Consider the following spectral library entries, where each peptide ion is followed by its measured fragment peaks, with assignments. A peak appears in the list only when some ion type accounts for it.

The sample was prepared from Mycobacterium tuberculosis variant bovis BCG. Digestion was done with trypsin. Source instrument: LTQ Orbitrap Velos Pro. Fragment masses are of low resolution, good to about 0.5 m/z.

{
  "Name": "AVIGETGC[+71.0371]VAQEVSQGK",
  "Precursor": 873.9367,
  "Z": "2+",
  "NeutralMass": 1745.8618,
  "msms": {"789.07": [9999, "y15^2"],"846.42": [8837, "y8"],"419.16": [5219, "y4"],"1328.59": [4702, "b13"],"775.46": [4575, "y7"],"1277.56": [4484, "y12"],"1176.53": [4450, "y11"],"732.50": [3693, "y14^2"],"647.29": [3613, "y6"],"847.47": [3303, "y8 iso1"],"1329.72": [3025, "b13 iso1"],"1177.48": [2944, "y11 iso1"],"1463.69": [2264, "y14"],"1119.67": [2261, "y10"],"945.52": [2237, "y9"],"1543.81": [2219, "b15"],"518.34": [2032, "y5"],"1278.63": [1961, "y12 iso1"],"1229.60": [1950, "b12"],"838.67": [1803, "y16^2"],"972.50": [1742, "b10"],"901.37": [1678, "b9"],"829.53": [1605, "y16-H2O^2 or y8-NH3"],"1100.57": [1515, "b11"],"776.48": [1485, "y7 iso1"],"1120.61": [1376, "y10 iso1"],"1544.79": [1352, "b15 iso1"],"1101.55": [1246, "b11 iso1"],"1311.68": [1094, "b13-NH3"],"802.49": [1062, "b8"],"571.30": [1016, "b6"],"1230.57": [1000, "b12 iso1"],"1464.73": [991, "y14 iso1"],"757.47": [989, "y7-H2O"],"828.38": [907, "y8-H2O"],"954.48": [895, "b10-H2O"],"1525.72": [889, "b15-H2O"],"420.18": [810, "y4 iso1"],"1600.67": [779, "b16"],"784.50": [771, "b8-H2O"],"1406.72": [731, "y13"],"946.56": [706, "y9 iso1"],"1083.53": [685, "b11-NH3"],"628.36": [659, "b7"],"883.51": [654, "b9-H2O"],"1310.79": [654, "b13-H2O"],"610.36": [649, "b7-H2O"],"648.29": [619, "y6 iso1"],"1416.79": [599, "b14 iso1"],"1415.66": [590, "b14"],"332.09": [565, "y3"]}
}
Reliability: 0.90